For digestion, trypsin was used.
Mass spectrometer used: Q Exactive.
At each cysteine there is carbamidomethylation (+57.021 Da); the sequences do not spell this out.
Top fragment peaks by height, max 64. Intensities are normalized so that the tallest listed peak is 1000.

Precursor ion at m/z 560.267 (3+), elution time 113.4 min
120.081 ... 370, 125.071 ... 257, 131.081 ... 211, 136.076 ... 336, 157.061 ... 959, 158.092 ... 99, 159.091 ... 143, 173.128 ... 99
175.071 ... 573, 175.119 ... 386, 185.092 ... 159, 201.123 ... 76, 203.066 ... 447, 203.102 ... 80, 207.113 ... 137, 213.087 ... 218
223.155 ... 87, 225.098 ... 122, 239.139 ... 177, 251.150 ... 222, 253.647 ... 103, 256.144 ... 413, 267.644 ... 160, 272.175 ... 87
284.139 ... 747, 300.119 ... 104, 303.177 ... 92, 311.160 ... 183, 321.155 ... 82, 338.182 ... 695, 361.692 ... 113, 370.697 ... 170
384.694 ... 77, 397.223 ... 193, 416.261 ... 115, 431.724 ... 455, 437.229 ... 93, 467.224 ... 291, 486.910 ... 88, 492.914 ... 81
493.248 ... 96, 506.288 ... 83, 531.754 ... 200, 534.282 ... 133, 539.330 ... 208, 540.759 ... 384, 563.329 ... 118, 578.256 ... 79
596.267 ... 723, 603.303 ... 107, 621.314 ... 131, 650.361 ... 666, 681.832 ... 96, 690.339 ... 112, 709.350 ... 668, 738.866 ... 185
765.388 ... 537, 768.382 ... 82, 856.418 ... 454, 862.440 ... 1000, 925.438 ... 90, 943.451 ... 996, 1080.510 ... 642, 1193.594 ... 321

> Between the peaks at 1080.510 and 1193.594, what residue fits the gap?
The gap equals 113.084 and corresponds to leucine or isoleucine (L/I), which has a residue mass of 113.084.

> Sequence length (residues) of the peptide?
The peptide is 13 residues long.

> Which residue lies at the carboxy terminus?
Arginine [R].

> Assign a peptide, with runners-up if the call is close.
1. SDPWLHSFLEEYR | 99%

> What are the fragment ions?
175.119 y1 | 338.182 y2 | 467.224 y3 | 596.267 y4 | 709.350 y5 | 856.418 y6 | 943.451 y7 | 1080.510 y8 | 540.759 y8++ | 1193.594 y9 | 690.339 y10++ | 738.866 y11++ | 492.914 y11+++ | 203.066 b2 | 300.119 b3 | 158.092 y1-NH3 | 321.155 y2-NH3 | 578.256 y4-H2O | 925.438 y7-H2O | 531.754 y8-H2O++ | 681.832 y10-NH3++ | 175.071 a2 | 185.092 int. DP-CO | 213.087 int. DP | 223.155 int. LH-CO | 225.098 int. HS | 251.150 int. LH | 256.144 int. PW-CO | 284.139 int. PW | 397.223 int. PWL | 437.229 int. WLH | 534.282 int. PWLH | 621.314 int. PWLHS | 768.382 int. PWLHSF | 120.081 F immonium | 136.076 Y immonium | 159.091 W immonium | 493.248 y11+++ 13C